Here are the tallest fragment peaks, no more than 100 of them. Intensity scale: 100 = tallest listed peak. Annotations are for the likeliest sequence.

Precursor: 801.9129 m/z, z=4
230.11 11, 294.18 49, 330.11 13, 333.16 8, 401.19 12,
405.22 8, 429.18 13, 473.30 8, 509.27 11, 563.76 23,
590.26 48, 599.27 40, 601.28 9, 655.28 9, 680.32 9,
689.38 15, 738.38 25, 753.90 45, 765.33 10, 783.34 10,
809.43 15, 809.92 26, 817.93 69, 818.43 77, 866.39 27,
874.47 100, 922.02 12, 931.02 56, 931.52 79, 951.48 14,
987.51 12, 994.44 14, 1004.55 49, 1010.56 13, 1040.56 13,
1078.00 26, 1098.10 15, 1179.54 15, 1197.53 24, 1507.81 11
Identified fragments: 230.11 is internal QT, 294.18 is y2, 330.11 is b3-H2O, 333.16 is internal NAF, 405.22 is y3-NH3, 429.18 is b4-H2O, 509.27 is y4, 563.76 is b10^2+, 590.26 is b11-H2O^2+, 599.27 is b11^2+, 655.28 is b6, 689.38 is y11^2+, 738.38 is y6, 753.90 is y12^2+, 765.33 is b7-H2O, 783.34 is b7, 809.43 is y13-NH3^2+, 817.93 is y13^2+, 818.43 is y13^2+ isotope, 866.39 is b8-H2O, 874.47 is y14^2+, 922.02 is y15-H2O^2+, 931.02 is y15^2+, 931.52 is y15^2+ isotope, 994.44 is b9-H2O, 1004.55 is y16^2+, 1179.54 is b11-H2O, 1197.53 is b11
Interpretation: ESMVAHQTQNAFLLQEIQRLETQSQFK (0.90)
Formula: C139H222N40O45S
Error: +6.0 ppm
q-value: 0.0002
Species: Dictyostelium discoideum
Precursor neutral mass: 3203.622 Da

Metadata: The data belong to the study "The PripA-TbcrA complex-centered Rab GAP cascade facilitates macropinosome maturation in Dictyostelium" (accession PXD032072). The sample material stems from Dictyostelium discoideum. Digest: trypsin. Acquisition: HCD on Q Exactive.